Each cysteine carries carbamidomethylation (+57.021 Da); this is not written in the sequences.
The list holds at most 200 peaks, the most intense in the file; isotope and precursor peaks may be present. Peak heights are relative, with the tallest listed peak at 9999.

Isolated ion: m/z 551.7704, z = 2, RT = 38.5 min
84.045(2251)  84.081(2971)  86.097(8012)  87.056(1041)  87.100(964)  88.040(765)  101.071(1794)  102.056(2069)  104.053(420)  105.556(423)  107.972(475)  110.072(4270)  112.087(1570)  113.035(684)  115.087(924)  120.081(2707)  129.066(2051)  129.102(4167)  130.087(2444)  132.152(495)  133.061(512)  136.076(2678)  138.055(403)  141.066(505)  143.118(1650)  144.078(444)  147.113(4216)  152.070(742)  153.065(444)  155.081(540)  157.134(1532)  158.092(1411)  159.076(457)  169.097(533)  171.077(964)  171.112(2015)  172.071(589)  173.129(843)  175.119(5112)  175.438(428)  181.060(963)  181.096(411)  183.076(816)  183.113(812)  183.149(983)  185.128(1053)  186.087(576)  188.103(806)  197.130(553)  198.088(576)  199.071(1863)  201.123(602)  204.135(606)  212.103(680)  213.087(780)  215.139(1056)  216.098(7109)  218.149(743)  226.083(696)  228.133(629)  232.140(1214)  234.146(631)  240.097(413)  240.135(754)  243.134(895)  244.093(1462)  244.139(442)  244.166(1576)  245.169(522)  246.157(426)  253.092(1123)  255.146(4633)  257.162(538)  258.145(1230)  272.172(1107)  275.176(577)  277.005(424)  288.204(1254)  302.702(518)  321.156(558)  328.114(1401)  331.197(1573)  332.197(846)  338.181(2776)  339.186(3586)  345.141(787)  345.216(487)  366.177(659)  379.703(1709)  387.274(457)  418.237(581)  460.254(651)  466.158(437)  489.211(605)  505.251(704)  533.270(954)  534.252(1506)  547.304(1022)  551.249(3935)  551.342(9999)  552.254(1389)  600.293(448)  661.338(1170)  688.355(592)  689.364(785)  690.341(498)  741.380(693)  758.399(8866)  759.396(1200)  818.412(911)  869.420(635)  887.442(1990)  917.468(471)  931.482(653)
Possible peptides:
* TNEPNCVLR, probability 99%
Modifications: only the fixed ones
Theoretical neutral mass: 1101.5237 Da
Precursor error: +2.3 ppm
Backbone bonds with an ion: 6 of 8
Source protein: CUB-like domain-containing protein (C17H12.8, O45078)
Location: 288-296
Order not shown by the fragments: T1-N2, P4-N5
Assigned peaks:
immonium E-H2O 84.045
immonium L/I 86.097
immonium N 87.056
immonium L/I+i 87.100
immonium E 102.056
immonium R-NH3 112.087
y1-NH3 158.092
y1 175.119
a2 188.103
b2-H2O 198.088
b2-NH3 199.071
b2 216.098
y2 288.204
b3-NH3 328.114
b3 345.141
y6²⁺ 379.703
y3 387.274
y4 547.304
y6-NH3 741.380
y6 758.399
y6+i 759.396
y7 887.442

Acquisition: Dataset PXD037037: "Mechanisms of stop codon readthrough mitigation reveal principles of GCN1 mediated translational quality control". Organisms in this study: Caenorhabditis elegans and Homo sapiens. The peptides result from digestion with trypsin. Mass spectrometer Q Exactive HF, fragmentation HCD.